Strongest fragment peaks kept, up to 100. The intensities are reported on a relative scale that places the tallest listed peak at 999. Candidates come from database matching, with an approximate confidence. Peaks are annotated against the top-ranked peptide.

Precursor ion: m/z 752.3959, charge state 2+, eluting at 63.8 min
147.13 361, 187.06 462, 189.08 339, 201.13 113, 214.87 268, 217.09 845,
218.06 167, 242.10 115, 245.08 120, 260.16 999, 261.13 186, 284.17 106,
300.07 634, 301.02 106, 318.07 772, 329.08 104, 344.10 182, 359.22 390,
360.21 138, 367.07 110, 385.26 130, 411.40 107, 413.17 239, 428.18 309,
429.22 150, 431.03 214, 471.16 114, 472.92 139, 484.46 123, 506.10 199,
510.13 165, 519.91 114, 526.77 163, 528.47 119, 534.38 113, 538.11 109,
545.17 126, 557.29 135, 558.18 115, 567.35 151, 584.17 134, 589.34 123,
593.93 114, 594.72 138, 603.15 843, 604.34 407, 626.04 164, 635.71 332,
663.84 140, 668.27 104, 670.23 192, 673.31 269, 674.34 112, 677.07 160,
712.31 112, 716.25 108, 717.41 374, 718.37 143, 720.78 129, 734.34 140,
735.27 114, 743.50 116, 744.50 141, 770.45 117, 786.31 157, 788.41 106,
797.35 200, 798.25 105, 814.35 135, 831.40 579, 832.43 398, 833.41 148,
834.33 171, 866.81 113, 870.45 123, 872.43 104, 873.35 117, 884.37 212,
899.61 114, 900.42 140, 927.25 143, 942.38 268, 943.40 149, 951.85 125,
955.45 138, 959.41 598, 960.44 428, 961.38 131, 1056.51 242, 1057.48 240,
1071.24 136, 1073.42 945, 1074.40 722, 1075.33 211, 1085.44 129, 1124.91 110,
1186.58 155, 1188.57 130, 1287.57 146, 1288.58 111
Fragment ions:
- 147.13: y1
- 189.08: a2
- 217.09: b2
- 242.10: y2-H2O
- 260.16: y2
- 300.07: b3-H2O
- 318.07: b3
- 359.22: y3
- 360.21: y3 isotope
- 413.17: b4-H2O
- 431.03: b4
- 545.17: b5
- 593.93: y10^2+
- 603.15: y5
- 604.34: y5 isotope
- 673.31: b6
- 674.34: b6 isotope
- 717.41: y6
- 718.37: y6 isotope
- 743.50: parent-H2O^2+
- 831.40: y7
- 832.43: y7 isotope
- 884.37: b8-NH3
- 959.41: y8
- 960.44: y8 isotope
- 1056.51: y9-NH3
- 1073.42: y9
- 1074.40: y9 isotope
- 1186.58: y10
- 1287.57: y11
- 1288.58: y11 isotope
Candidate peptides:
1) SETLNQNNPFVIK (high, 99%)
PTMs: none | Chemical formula: C66H106N18O22 | Calculated monoisotopic mass: 1502.7729 Da | Precursor mass error: +2.9 ppm | Explained intensity: 54% | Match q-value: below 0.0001 | Protein's organism: Filifactor alocis

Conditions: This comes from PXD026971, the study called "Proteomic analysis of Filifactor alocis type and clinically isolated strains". The sample analysed here came from Filifactor alocis. The study compares the whole proteomes of a Filifactor alocis reference strain and nine clinical oral isolates by label-free quantification, in triplicate cultures per strain. Strains carrying the RTX toxin gene ftxA are compared with strains lacking it. The sample: material: cells; medium: fastidious anaerobe agar; time: 3 days; extract: tryptic digest (PreOmics iST). The protease here was trypsin. Spectra were acquired by HCD fragmentation; the instrument was Orbitrap Fusion. Fragment m/z values are accurate only to about 0.5.